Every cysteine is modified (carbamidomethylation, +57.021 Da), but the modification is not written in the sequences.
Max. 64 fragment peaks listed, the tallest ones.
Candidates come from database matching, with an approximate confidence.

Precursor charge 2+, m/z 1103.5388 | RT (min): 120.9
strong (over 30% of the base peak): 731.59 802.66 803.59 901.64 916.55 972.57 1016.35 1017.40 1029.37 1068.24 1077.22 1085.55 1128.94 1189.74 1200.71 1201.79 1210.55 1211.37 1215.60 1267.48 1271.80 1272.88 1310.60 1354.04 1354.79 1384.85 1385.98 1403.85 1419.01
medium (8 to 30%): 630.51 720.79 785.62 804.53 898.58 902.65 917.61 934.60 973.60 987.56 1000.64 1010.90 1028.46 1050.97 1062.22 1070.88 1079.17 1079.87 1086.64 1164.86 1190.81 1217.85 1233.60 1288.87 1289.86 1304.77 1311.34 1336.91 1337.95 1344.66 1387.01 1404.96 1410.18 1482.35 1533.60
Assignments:
630.51: y6
731.59: y7
802.66: y8
901.64: y9
972.57: y10
1085.55: y11
1200.71: y12
1271.80: y13
1384.85: y14
934.60: b9
1233.60: b12
1304.77: b13
1403.85: b14
987.56: b10-18
1215.60: b12-18
803.59: y8 isotope
902.65: y9 isotope
973.60: y10 isotope
1086.64: y11 isotope
1201.79: y12 isotope
1272.88: y13 isotope
1385.98: y14 isotope
1404.96: b14 isotope
Sequences that fit:
1. SGETEDTTIADIAVATNAGQIK via the M+1 peak: 90%
Modified residues: none; Molecular formula: C91H153N25O38; Calculated monoisotopic mass: 2204.0808 Da; Precursor neutral mass: 2205.063 Da (M+1 peak); Order not shown by the fragments: S1-T8, N17-K22

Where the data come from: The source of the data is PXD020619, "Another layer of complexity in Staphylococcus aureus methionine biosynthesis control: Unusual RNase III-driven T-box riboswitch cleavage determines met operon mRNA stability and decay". The sample material stems from Staphylococcus aureus subsp. aureus str. Newman. Experimental condition: strain: Newman; material: cells; medium: chemically defined medium without methionine; treatment: methionine addition after methionine deprivation; dose: 10 mM methionine; time: 240 min after methionine addition; method: Orbitrap Elite, label-free. For digestion, trypsin was used. Dissociation method: CID. Fragment masses are of low resolution, good to about 0.5 m/z.